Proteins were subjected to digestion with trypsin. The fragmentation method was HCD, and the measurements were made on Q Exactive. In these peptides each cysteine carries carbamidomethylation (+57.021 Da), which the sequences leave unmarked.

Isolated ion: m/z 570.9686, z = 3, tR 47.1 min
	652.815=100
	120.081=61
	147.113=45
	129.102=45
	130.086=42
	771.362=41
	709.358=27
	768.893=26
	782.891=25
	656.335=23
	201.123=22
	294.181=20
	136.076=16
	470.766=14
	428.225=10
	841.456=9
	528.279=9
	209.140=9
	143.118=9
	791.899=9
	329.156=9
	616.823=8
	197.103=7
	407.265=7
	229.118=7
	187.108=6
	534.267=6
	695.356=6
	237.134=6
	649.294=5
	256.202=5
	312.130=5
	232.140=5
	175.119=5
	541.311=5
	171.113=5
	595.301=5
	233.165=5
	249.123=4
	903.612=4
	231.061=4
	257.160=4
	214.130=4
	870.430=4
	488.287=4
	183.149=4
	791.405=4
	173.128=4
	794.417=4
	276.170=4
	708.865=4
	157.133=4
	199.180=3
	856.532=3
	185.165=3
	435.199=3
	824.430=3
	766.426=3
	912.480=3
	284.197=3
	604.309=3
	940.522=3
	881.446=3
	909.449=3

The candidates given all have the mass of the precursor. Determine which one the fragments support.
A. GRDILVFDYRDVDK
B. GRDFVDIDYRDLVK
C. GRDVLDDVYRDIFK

The peptide is GRDVLDDVYRDIFK (C).

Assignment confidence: 99%
Ion assignments: 120.081 [imm. F]; 129.102 [y_1-H2O]; 130.086 [y_1-NH3]; 136.076 [imm. Y]; 147.113 [y_1]; 197.103 [b_2-NH3]; 201.123 [LD-CO internal]; 214.130 [b_2]; 229.118 [LD internal]; 231.061 [DD internal]; 276.170 [y_2-H2O]; 294.181 [y_2]; 312.130 [b_3-NH3]; 329.156 [b_3]; 407.265 [y_3]; 428.225 [b_4]; 435.199 [YRD internal]; 470.766 [y_7++]; 528.279 [y_8++]; 534.267 [DVYR internal]; 541.311 [b_5]; 595.301 [b_10++]; 652.815 [b_11++]; 656.335 [b_6]; 709.358 [b_12++]; 771.362 [b_7]; 782.891 [b_13++]; 824.430 [y_6-NH3]; 841.456 [y_6]; 870.430 [b_8]; 940.522 [y_7]